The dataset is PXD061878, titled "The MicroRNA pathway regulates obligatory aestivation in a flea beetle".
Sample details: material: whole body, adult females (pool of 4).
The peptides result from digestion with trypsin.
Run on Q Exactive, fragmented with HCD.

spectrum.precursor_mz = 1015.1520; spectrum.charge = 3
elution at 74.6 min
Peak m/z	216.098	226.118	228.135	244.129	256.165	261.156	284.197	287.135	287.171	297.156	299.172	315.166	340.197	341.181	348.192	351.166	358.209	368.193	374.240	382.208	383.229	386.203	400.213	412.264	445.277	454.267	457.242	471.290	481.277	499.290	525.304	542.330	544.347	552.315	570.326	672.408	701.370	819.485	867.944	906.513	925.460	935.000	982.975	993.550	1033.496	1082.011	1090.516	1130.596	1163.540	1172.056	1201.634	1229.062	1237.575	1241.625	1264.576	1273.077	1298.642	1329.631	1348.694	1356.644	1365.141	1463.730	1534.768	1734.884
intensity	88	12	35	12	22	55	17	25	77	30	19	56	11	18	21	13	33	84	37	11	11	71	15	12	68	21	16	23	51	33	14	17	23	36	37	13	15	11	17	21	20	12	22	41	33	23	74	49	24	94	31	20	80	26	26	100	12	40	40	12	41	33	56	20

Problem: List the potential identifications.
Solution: SAGVALAMYNTDDSIADFAHSSFQVALNK (confident)

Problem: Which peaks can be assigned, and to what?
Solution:
  216.098 b3
  228.135 internal QV
  244.129 y2-NH3
  256.165 internal ALA
  261.156 y2
  284.197 internal VAL
  287.171 a4
  297.156 b4-H2O
  299.172 internal QVA
  315.166 b4
  358.209 a5
  368.193 b5-H2O
  374.240 y3
  386.203 b5
  445.277 y4
  471.290 a6
  481.277 b6-H2O
  499.290 b6
  542.330 a7
  544.347 y5
  552.315 b7-H2O
  570.326 b7
  672.408 y6
  701.370 b8
  867.944 y16++
  906.513 y8
  925.460 y17++
  982.975 y18++
  1033.496 y19++
  1082.011 y20-NH3++
  1090.516 y20++
  1130.596 y10
  1163.540 y21-NH3++
  1172.056 y21++
  1201.634 y11
  1229.062 y22-NH3++
  1237.575 y22++
  1264.576 y23-NH3++
  1273.077 y23++
  1329.631 y24++
  1348.694 y12
  1356.644 y25-NH3++
  1365.141 y25++
  1463.730 y13
  1534.768 y14
  1734.884 y16

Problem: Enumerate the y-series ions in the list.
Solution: y2, y3, y4, y5, y6, y8, y10, y11, y12, y13, y14, y16, y17, y18, y19, y20, y21, y22, y23, y24 and y25.